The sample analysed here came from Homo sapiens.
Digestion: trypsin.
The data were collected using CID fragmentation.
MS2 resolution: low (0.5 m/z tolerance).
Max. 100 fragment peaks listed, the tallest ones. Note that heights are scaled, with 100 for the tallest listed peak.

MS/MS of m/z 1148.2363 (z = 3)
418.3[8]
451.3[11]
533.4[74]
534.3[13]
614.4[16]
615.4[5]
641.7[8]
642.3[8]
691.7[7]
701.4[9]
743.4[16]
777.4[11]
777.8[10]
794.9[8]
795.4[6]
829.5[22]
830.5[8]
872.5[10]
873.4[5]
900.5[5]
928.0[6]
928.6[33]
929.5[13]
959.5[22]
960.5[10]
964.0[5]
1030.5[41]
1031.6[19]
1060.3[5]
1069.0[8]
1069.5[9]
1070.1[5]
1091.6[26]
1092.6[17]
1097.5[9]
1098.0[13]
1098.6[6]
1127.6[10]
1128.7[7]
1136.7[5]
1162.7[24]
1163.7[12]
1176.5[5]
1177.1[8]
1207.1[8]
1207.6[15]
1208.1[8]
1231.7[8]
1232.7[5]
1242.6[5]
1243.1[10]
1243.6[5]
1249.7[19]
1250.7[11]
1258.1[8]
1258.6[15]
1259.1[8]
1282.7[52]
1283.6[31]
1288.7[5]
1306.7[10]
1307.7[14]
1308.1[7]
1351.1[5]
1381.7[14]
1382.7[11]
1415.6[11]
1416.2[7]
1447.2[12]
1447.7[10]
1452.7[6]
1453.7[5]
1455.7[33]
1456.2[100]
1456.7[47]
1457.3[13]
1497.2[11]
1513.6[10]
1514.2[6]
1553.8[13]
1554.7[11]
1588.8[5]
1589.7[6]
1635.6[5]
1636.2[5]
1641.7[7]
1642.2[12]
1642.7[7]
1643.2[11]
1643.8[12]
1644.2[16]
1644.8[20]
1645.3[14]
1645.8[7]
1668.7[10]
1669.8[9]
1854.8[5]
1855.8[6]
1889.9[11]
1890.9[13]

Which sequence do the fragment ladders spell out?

Precursor m/z 1148.2363 at 3+ works out to 3441.687 Da neutral mass.

y ions: C-terminus first, starting mass water plus a proton (19.018):
y1 451.3: +432.3 = K(+304.21)
y2 614.4: +163.1 = Y
y3 743.4: +129.0 = E
y4 872.5: +129.1 = E
y5 959.5: +87.0 = S
y6 1030.5: +71.0 = A
y8 1282.7: +252.2 = perhaps D + H (order unknown)
y9 1381.7: +99.0 = V
y10 1452.7: +71.0 = A
y11 1553.8: +101.1 = T
y12 1668.7: +114.9 = D
y13 1854.8: +186.1 = W
MH+ minus the last y ion: 1587.9 = a gap (residues unknown)

b series, read from the N-terminus, beginning at a proton (1.007):
b1 418.3: +417.3 = L/I with the terminal +304.21
b2 533.4: +115.1 = D
b4 701.4: +168.0 = perhaps A + P (order unknown)
b5 829.5: +128.1 = Q
b6 928.6: +99.1 = V
b7 1091.6: +163.0 = Y
b8 1162.7: +71.1 = A
b9 1249.7: +87.0 = S
b10 1306.7: +57.0 = G
b? 1588.8: +282.1 = a gap (residues unknown)
b? 1889.9: +301.1 = perhaps D + W (order unknown)

Putting the steps together: (tmtpro)-LD<gap 168.0>QVYASG<gap 282.1>WDTAV<gap 252.2>ASEEYK(tmtpro). This is not a full sequence. Each L may be isoleucine.

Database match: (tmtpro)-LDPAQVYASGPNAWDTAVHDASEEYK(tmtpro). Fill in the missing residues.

The gap of 168.0 is PA, calculated 168.090.
The gap of 282.1 is PNA, calculated 282.133.
The gap of 252.2 is HD, calculated 252.086.
Its calculated mass is 3441.697 Da, and the precursor gives 3441.687.

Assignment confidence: almost certain
Labelled peaks: {"y1": 451.3, "y2": 614.4, "y3": 743.4, "y4": 872.5, "y5": 959.5, "y6": 1030.5, "y8": 1282.7, "y9": 1381.7, "y10": 1452.7, "y11": 1553.8, "y12": 1668.7, "y13": 1854.8, "y13++": 928.0, "y16++": 1069.0, "y17++": 1098.0, "y19++": 1176.5, "y20++": 1258.6, "y21++": 1307.7, "y24++": 1456.2, "y25++": 1513.6, "b1": 418.3, "b2": 533.4, "b4": 701.4, "b5": 829.5, "b6": 928.6, "b7": 1091.6, "b8": 1162.7, "b9": 1249.7, "b10": 1306.7, "b13": 1588.8, "b13++": 794.9, "b15": 1889.9, "b20++": 1207.6, "b21++": 1243.1, "b24++": 1415.6, "b25++": 1497.2, "y7-H2O": 1127.6, "b9-H2O": 1231.7, "b10-H2O": 1288.7, "a6": 900.5, "b2 isotope": 534.3, "y2 isotope": 615.4, "b5 isotope": 830.5, "y4 isotope": 873.4, "b6 isotope": 929.5, "y5 isotope": 960.5, "b7 isotope": 1092.6, "y7-H2O isotope": 1128.7, "b8 isotope": 1163.7, "b9 isotope": 1250.7, "y8 isotope": 1283.6, "y9 isotope": 1382.7, "y10 isotope": 1453.7, "y11 isotope": 1554.7, "b13 isotope": 1589.7, "y12 isotope": 1669.8, "y13 isotope": 1855.8, "b15 isotope": 1890.9}